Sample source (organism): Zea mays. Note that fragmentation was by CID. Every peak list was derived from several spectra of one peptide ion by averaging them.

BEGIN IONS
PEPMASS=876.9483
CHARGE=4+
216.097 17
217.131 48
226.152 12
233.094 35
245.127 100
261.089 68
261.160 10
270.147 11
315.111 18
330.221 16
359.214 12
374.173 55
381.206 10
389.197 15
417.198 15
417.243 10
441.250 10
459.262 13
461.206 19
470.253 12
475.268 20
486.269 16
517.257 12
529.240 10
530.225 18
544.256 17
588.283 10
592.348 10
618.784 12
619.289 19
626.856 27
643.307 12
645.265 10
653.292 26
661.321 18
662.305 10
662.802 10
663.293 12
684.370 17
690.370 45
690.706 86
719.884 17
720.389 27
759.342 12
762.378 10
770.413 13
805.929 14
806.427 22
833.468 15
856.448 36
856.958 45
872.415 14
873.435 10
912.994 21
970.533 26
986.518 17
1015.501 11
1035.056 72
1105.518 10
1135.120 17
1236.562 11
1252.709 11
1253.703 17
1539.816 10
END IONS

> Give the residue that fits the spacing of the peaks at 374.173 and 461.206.
The observed gap, 87.033, agrees with the residue mass of serine (S), 87.032.

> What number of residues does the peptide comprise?
Peptide length = 32 residues.

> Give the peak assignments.
720.389 is y6, 833.468 is y7 +I, 417.243 is y7 2+, 970.533 is y8 +H, 1252.709 is y11 +GPK, 626.856 is y11 2+, 684.370 is y12 2+ +D, 719.884 is y13 2+ +A, 1539.816 is y14 +T, 770.413 is y14 2+, 805.929 is y15 2+ +A, 856.448 is y16 2+ +T, 912.994 is y17 2+ +I, 986.518 is y18 2+ +F, 1035.056 is y19 2+ +P, 690.370 is y19 3+, 1135.120 is y21 2+ +SL, 261.089 is b2 +ME, 374.173 is b3 +L, 461.206 is b4 +S, 661.321 is b6 +SL, 762.378 is b7 +T, 1105.518 is b10 +QTN, 1236.562 is b11 +M, 530.225 is b5-H2O, 643.307 is b6-H2O, 233.094 is a2, 216.097 is int(TN), 217.131 is int(PF-CO), 226.152 is int(PK), 245.127 is int(PF), 261.160 is int(FI), 389.197 is int(SSLT), 417.198 is int(ELSS), 459.262 is int(PFIT), 690.706 is y19 3+ isotope, 806.427 is y15 2+ isotope, 856.958 is y16 2+ isotope, 1253.703 is y11 isotope

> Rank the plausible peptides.
MELSSLTQTNMSLPFITATADGPKHIETTLTR
Assignment confidence: very strong, 99%

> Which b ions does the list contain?
b2, b3, b4, b6, b7, b10 and b11.

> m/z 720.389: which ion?
m/z 720.389, ion y6, the last 6 residues (ETTLTR), charge 1+.

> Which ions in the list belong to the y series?
y6, y7, y8, y11, y12, y13, y14, y15, y16, y17, y18, y19 and y21.